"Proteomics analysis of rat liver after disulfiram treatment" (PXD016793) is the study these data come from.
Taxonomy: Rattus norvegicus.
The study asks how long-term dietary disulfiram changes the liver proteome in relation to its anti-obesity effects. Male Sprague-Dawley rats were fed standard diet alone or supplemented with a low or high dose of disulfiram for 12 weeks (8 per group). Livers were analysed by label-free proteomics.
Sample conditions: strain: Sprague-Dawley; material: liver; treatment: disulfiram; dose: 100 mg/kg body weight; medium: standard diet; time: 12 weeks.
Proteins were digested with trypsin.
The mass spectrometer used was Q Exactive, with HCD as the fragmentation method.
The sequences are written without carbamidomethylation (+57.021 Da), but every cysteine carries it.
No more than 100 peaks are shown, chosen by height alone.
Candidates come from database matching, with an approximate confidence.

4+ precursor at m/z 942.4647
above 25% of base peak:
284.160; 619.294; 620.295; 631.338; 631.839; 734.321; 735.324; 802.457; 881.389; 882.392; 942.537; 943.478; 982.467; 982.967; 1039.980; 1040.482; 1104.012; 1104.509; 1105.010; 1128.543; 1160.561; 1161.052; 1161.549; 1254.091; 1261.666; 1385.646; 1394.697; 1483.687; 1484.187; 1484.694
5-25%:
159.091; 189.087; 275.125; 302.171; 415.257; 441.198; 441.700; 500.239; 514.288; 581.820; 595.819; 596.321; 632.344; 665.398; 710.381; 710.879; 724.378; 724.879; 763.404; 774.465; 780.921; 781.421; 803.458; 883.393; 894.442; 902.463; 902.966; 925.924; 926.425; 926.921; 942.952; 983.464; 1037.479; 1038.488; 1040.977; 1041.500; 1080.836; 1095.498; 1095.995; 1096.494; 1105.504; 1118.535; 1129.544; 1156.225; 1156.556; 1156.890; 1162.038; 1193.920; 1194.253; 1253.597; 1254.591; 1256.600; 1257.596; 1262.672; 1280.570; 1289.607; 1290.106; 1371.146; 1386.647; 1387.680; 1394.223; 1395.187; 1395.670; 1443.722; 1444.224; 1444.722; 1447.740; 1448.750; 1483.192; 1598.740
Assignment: STLLIHHPQYAWLQDLGLREDNEGVFN(deam)GSWGGR
Reliability: 99%
Chemical formula: C169H248N48O51 | Calculated mass: 3765.8288 Da | Mass error: +0.2 ppm | Share of listed intensity explained: 72% | Bonds covered: 18 of 32 | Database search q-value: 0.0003 | From protein: Alpha-aminoadipic semialdehyde dehydrogenase (Aldh7a1, Q64057) | Position in protein: 30-62 | Taxon: Rattus norvegicus | Order not fixed by the main ion series: S1-T2, I5-H6, P8-Q9, G17-D21, N22-E23, G24-V25, G28-R33
Matched peaks: 619.294 -> y6, 734.321 -> y7 +N(deam), 881.389 -> y8 +F, 441.198 -> y8^2, 1037.479 -> y10 +GV, 1280.570 -> y12 +NE, 925.924 -> y17^2, 982.467 -> y18^2 +L, 1039.980 -> y19^2 +D, 1104.012 -> y20^2 +Q, 1160.561 -> y21^2 +L, 1253.597 -> y22^2 +W, 1483.192 -> y26^2, 189.087 -> b2 +ST, 302.171 -> b3 +L, 415.257 -> b4 +L, 665.398 -> b6 +IH, 802.457 -> b7 +H, 514.288 -> b9^2 +PQ, 595.819 -> b10^2 +Y, 1261.666 -> b11 +A, 631.338 -> b11^2, 1447.740 -> b12 +W, 724.378 -> b12^2, 780.921 -> b13^2 +L, 902.463 -> b15^2 +QD, 1443.722 -> b25^2, 1095.498 -> y20-17^2, 284.160 -> b3-18, 774.465 -> a7, 275.125 -> int HH, 500.239 -> int HHPQ, 159.091 -> imm. W, 441.700 -> y8^2 13C, 596.321 -> b10^2 13C, 620.295 -> y6 13C, 631.839 -> b11^2 13C, 632.344 -> b11^2 13C2, 724.879 -> b12^2 13C, 735.324 -> y7 13C, 781.421 -> b13^2 13C, 803.458 -> b7 13C, 882.392 -> y8 13C, 883.393 -> y8 13C2, 902.966 -> b15^2 13C, 926.425 -> y17^2 13C, 926.921 -> y17^2 13C2, 982.967 -> y18^2 13C, 983.464 -> y18^2 13C2, 1038.488 -> y10 13C, 1040.482 -> y19^2 13C, 1040.977 -> y19^2 13C2, 1095.995 -> y20-17^2 13C, 1096.494 -> y20-17^2 13C2, 1104.509 -> y20^2 13C, 1105.010 -> y20^2 13C2, 1105.504 -> y20^2 13C3, 1254.091 -> y22^2 13C, 1254.591 -> y22^2 13C2, 1262.672 -> b11 13C, 1444.224 -> b25^2 13C, 1444.722 -> b25^2 13C2, 1448.750 -> b12 13C, 1483.687 -> y26^2 13C, 1484.187 -> y26^2 13C2, 1484.694 -> y26^2 13C3